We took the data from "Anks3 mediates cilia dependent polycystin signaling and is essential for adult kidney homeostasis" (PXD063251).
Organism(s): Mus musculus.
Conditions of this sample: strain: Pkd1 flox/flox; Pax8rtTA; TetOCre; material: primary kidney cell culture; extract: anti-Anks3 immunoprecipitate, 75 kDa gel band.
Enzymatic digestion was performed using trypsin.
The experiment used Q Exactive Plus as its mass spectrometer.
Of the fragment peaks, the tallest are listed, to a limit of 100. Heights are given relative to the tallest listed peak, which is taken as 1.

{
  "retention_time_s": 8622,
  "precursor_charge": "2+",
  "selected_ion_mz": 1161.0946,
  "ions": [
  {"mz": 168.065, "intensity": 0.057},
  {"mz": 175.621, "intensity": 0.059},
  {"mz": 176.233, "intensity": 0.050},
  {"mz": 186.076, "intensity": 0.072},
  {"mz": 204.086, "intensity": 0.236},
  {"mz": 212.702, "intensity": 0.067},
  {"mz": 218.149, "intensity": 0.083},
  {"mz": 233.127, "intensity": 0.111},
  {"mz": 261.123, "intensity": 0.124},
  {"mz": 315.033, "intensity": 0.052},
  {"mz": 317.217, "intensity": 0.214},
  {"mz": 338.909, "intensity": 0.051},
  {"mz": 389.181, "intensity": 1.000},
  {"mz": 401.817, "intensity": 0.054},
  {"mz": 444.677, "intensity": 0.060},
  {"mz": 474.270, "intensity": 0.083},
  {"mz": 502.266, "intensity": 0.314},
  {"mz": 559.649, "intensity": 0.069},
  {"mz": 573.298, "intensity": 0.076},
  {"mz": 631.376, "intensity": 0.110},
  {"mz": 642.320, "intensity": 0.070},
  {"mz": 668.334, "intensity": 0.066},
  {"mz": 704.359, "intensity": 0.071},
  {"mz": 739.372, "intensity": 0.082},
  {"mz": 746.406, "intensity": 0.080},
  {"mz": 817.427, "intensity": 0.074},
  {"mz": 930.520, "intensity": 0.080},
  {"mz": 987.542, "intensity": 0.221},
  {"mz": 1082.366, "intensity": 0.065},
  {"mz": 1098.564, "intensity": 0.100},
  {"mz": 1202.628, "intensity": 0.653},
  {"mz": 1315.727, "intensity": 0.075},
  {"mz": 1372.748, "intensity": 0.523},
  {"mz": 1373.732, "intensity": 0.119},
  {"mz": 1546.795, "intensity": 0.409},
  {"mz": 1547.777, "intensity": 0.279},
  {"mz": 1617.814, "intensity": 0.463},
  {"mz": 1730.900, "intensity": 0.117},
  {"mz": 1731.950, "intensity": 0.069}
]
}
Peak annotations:
mz,ion
218.15,y2
233.13,internal PY-CO
261.12,internal PY
317.22,y3
389.18,internal PYQ
502.27,internal PYQI
573.30,internal PYQIA
631.38,y6
704.36,b6
746.41,y7
817.43,y8
930.52,y9
987.54,y10
1098.56,y11-NH3
1202.63,y12
1315.73,y13
1372.75,y14
1546.80,y15
1617.81,y16
1730.90,y17
Best match: TTPYQIAC[Propionamide]GISQGLADNTVVAK
How sure: 0.90
Modifications: propionamide on C8; Elemental formula: C100H165N27O34S; Theoretical neutral mass: 2320.1733 Da; Precursor mass error: +0.6 ppm; Share of listed intensity explained: 75%; Source protein: Threonine--tRNA ligase 1, cytoplasmic (Tars1, Q9D0R2); Position in protein: 99-120; Organism: Mus musculus; Stretches of unproven order: T1-Q5, S11-Q12, N17-V19, A21-K22